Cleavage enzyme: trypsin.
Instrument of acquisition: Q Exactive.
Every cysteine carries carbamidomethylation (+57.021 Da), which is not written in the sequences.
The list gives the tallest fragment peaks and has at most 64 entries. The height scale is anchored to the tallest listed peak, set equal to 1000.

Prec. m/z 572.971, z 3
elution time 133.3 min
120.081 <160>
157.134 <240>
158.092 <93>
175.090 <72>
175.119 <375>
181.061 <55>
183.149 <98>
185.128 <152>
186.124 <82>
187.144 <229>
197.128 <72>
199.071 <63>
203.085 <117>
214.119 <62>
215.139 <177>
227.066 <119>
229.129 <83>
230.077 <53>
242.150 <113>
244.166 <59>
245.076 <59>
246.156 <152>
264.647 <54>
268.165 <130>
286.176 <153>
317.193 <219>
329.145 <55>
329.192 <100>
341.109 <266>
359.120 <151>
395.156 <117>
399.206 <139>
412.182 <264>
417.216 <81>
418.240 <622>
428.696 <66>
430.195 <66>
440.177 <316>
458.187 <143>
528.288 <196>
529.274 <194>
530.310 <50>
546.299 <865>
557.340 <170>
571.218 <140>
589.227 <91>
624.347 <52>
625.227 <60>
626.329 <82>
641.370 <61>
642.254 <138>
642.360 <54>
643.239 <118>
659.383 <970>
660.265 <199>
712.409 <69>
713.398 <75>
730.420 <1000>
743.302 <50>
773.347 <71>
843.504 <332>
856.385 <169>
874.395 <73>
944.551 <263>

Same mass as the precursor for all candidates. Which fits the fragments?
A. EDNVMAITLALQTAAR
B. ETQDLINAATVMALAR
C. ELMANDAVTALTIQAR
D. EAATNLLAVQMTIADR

Option A: EDNVMAITLALQTAAR.

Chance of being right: 99%
Fragment ions: y1+ 175.12; y2+ 246.16; y3+ 317.19; y4+ 418.24; y5+ 546.30; y6+ 659.38; y7+ 730.42; y8+ 843.50; y9+ 944.55; b2+ 245.08; b3+ 359.12; b4+ 458.19; b5+ 589.23; b6+ 660.27; b7+ 773.35; b8+ 874.40; y1-NH3+ 158.09; y2-NH3+ 229.13; y5-H2O+ 528.29; y5-NH3+ 529.27; y5-H2O++ 264.65; y6-H2O+ 641.37; y6-NH3+ 642.36; y7-H2O+ 712.41; y7-NH3+ 713.40; b2-H2O+ 227.07; b3-H2O+ 341.11; b4-H2O+ 440.18; b5-H2O+ 571.22; b6-H2O+ 642.25; b6-NH3+ 643.24; b8-H2O+ 856.39; a4+ 430.20; int. AI-CO 157.13; int. MA-CO 175.09; int. AI 185.13; int. NV-CO 186.12; int. IT-CO 187.14; int. IT-H2O 197.13; int. MA 203.09; int. NV 214.12; int. IT 215.14; int. DN 230.08; int. LQ 242.15; int. AIT-H2O 268.17; int. AIT 286.18; int. DNV 329.15; int. MAIT 417.22